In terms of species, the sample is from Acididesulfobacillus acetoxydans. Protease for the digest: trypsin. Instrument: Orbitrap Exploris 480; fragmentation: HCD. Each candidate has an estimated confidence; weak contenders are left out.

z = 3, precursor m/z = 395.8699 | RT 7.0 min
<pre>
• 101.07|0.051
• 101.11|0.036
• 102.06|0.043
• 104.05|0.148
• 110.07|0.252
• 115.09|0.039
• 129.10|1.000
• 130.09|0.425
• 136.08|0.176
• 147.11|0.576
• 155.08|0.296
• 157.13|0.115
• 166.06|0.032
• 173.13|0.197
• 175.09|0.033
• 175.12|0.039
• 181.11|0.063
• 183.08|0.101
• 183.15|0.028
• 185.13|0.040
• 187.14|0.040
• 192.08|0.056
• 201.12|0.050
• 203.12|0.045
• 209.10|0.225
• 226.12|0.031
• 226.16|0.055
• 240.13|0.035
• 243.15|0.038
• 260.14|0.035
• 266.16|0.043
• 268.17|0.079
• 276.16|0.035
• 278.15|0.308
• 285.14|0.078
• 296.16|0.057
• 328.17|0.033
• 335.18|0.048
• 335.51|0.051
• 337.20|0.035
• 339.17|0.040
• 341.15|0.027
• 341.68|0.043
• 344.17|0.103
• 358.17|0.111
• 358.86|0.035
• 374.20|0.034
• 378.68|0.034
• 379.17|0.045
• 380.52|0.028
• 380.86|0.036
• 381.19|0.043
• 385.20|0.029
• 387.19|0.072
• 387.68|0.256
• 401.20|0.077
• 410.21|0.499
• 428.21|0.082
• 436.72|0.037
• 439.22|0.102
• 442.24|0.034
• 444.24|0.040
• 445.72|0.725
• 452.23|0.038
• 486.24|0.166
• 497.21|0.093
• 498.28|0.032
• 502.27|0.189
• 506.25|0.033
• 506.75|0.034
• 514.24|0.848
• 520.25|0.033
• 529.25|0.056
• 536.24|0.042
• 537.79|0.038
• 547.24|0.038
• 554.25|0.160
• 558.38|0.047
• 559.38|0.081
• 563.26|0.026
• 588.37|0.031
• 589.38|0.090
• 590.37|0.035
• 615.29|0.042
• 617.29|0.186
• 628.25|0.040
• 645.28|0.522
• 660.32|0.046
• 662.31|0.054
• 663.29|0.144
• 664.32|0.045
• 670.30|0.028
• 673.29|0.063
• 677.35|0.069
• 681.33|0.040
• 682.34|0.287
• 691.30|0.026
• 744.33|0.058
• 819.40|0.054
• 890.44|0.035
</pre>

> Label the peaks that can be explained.
147.11 y1+, 276.16 y2+, 439.22 y3+, 554.25 y4+, 682.34 y5+, 341.68 y5++, 819.40 y6+, 410.21 y6++, 890.44 y7+, 445.72 y7++, 502.27 y8++, 537.79 y9++, 183.08 b2+, 296.16 b3+, 374.20 b7++, 520.25 b9++, 129.10 y1-H2O+, 130.09 y1-NH3+, 536.24 y4-H2O+, 401.20 y6-H2O++, 436.72 y7-H2O++, 278.15 b3-H2O+, 486.24 b5-H2O+, 155.08 a2+, 268.17 a3+, 157.13 internal AI-CO, 181.11 internal AH-CO, 185.13 internal AI, 209.10 internal AH, 266.16 internal HK, 337.20 internal AHK, 381.19 internal HKD, 101.07 imm. Q, 101.11 imm. K, 102.06 imm. E, 110.07 imm. H, 136.08 imm. Y

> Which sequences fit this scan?
  [Gln->pyro-Glu]-QAIAHKDYEK - secure, 99%